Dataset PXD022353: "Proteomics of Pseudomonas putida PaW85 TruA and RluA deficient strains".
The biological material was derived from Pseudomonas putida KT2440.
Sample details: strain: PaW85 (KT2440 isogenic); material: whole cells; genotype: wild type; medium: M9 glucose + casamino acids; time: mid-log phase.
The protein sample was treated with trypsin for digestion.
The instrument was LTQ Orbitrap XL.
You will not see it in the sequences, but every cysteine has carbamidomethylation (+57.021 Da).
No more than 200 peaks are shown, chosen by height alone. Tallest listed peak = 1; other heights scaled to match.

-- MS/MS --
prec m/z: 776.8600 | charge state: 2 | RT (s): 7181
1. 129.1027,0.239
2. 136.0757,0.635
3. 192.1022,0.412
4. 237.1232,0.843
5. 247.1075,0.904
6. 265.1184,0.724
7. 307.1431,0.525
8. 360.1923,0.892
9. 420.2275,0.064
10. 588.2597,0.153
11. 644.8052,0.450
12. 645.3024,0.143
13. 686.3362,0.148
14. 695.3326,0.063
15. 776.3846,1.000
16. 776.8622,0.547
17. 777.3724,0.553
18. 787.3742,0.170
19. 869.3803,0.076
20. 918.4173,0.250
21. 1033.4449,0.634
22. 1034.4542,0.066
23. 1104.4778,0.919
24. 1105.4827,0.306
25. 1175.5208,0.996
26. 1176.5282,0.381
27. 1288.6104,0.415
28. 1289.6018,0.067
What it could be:
1. YTLAADMTHEICK | 0.99
Modified residues: only the fixed ones
Formula: C66H105N17O22S2
Precursor error: -0.5 ppm
Explained intensity: 83%
Bonds covered: 10 of 12
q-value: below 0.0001
Species: Pseudomonas putida
Neutral mass: 1551.705 Da
Ion assignments:
129.1027  y1-H2O
136.0757  Imm-Y
237.1232  a2
247.1075  b2-H2O
265.1184  b2
307.1431  y2
360.1923  b3-H2O
420.2275  y3
588.2597  y10++
644.8052  y11++
645.3024  y11++ 13C
686.3362  y5
695.3326  y12++
776.8622  precursor++
787.3742  y6
918.4173  y7
1033.4449  y8
1034.4542  y8 13C
1104.4778  y9
1105.4827  y9 13C
1175.5208  y10
1176.5282  y10 13C
1288.6104  y11